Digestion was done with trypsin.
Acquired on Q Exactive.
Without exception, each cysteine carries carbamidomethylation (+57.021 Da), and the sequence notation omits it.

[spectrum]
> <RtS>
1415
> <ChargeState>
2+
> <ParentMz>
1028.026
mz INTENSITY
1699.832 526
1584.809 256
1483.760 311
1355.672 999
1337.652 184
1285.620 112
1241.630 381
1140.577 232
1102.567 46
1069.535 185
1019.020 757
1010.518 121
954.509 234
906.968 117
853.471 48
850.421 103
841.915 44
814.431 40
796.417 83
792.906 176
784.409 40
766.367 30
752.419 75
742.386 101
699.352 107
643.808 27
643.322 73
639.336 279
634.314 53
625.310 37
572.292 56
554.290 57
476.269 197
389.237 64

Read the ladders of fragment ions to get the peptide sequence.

The precursor at m/z 1028.026 with charge 2+ has a neutral mass of 2054.037 Da.

y ions: C-terminus first, starting mass water plus a proton (19.018):
y(n) 389.237: +370.219 = an unread stretch
y(n) 476.269: +87.032 = S
y(n) 639.336: +163.067 = Y
y(n) 752.419: +113.083 = L/I
y(n) 853.471: +101.052 = T
y(n) 954.509: +101.038 = T
y(n) 1069.535: +115.026 = D
y(n) 1140.577: +71.042 = A
y(n) 1241.630: +101.053 = T
y(n) 1355.672: +114.042 = N
y(n) 1483.760: +128.088 = K
y(n) 1584.809: +101.049 = T
y(n) 1699.832: +115.023 = D
MH+ exceeds the last y ion by 355.21, corresponding to an unread stretch

With a proton (1.007) as the starting point, the b ladder from the N-terminus reads:
b(n) 572.292: +571.285 = an unread stretch
b(n) 814.431: +242.139 = a gap that could be E + L/I, or K + N

That gives [355.21]DTKNTADTTLYS[370.219]; these steps do not settle the rest. Any L could be I.

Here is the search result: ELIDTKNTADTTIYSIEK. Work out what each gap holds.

ELI weighs 355.211, for the gap of 355.21.
IEK weighs 370.222, for the gap of 370.219.
Total: 2054.042 Da calculated, 2054.037 Da from the precursor.

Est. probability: 0.99
Assignments: {"y(3)": 389.237, "y(4)": 476.269, "y(5)": 639.336, "y(6)": 752.419, "y(7)": 853.471, "y(8)": 954.509, "y(9)": 1069.535, "y(10)": 1140.577, "y(11)": 1241.630, "y(12)": 1355.672, "y(13)": 1483.760, "y(13)++": 742.386, "y(14)": 1584.809, "y(14)++": 792.906, "y(15)": 1699.832, "y(15)++": 850.421, "y(16)++": 906.968, "b(5)": 572.292, "b(7)": 814.431, "y(12)-H2O": 1337.652, "y(15)-NH3++": 841.915, "b(5)-H2O": 554.290, "b(7)-H2O": 796.417, "b(12)-H2O": 1285.620, "b(12)-H2O++": 643.322, "b(12)-NH3++": 643.808, "prec-H2O++": 1019.020}